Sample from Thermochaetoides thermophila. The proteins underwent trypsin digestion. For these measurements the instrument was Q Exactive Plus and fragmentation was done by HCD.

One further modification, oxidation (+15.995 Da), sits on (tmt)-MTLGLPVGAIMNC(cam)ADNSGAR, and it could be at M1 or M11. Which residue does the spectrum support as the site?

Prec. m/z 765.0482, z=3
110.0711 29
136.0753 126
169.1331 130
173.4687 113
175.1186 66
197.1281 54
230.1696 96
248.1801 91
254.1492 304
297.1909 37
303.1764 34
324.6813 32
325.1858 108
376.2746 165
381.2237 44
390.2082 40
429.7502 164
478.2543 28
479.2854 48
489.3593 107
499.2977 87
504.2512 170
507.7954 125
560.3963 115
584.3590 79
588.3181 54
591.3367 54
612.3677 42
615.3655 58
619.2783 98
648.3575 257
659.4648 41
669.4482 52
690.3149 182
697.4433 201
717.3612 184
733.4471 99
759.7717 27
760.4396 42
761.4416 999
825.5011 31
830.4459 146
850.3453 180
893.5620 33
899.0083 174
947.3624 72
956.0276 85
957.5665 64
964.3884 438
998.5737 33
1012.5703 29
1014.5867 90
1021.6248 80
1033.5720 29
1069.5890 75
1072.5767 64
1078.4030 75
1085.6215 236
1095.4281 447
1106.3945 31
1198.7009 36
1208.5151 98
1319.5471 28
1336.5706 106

A modification at M1 accounts for b4 at 648.3575, b5 at 761.4416 and y10 at 1095.4281, whereas one at M11 does not. Result: site M1, (tmt)-M(ox)TLGLPVGAIMNC(cam)ADNSGAR.

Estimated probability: 99%
Explained peaks: 169.1331 = int(PV-CO), 175.1186 = y1, 197.1281 = int(PV), 230.1696 = whole tag, 254.1492 = int(PVG), 303.1764 = y3, 325.1858 = int(PVGA), 390.2082 = y4, 478.2543 = b2, 504.2512 = y5, 584.3590 = b4-CH4SO, 591.3367 = b3, 619.2783 = y6, 648.3575 = b4, 690.3149 = y7, 697.4433 = b5-CH4SO, 733.4471 = a5, 761.4416 = b5, 850.3453 = y8, 893.5620 = b7-CH4SO, 947.3624 = y9-NH3, 957.5665 = b7, 964.3884 = y9, 1014.5867 = b8, 1021.6248 = b9-CH4SO, 1078.4030 = y10-NH3, 1085.6215 = b9, 1095.4281 = y10, 1198.7009 = b10, 1208.5151 = y11, 1319.5471 = y13-NH3, 1336.5706 = y13